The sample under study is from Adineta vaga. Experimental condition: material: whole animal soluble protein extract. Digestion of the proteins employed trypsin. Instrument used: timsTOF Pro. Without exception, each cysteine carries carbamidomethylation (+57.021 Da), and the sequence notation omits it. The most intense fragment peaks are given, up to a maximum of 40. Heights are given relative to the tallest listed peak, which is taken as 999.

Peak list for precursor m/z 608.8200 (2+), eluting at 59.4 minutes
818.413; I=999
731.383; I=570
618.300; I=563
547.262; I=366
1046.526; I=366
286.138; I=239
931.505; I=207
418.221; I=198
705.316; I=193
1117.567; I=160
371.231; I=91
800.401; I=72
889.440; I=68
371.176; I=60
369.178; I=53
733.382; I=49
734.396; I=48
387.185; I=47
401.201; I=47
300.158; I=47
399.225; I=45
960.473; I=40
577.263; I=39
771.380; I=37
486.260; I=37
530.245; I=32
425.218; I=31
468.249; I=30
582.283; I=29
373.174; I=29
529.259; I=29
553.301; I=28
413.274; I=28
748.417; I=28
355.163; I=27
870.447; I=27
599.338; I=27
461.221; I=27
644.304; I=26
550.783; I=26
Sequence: VADLSLAEWGR
Certainty: 0.99
Mods: none
Calculated mass: 1215.6248 Da
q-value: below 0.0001
Observed mass: 1215.625 Da
Matched peaks: 818.413 -> y7 | 731.383 -> y6 | 618.300 -> y5 | 547.262 -> y4 | 1046.526 -> y9 | 286.138 -> b3 | 931.505 -> y8 | 418.221 -> y3 | 1117.567 -> y10 | 371.231 -> a4 | 800.401 -> y7-18 | 387.185 -> internal ADLS | 401.201 -> y7-17^2+ | 300.158 -> internal ADL | 399.225 -> b4 | 486.260 -> b5 | 530.245 -> y4-17 | 468.249 -> b5-18 | 529.259 -> y4-18 | 599.338 -> b6 | 550.783 -> y10-17^2+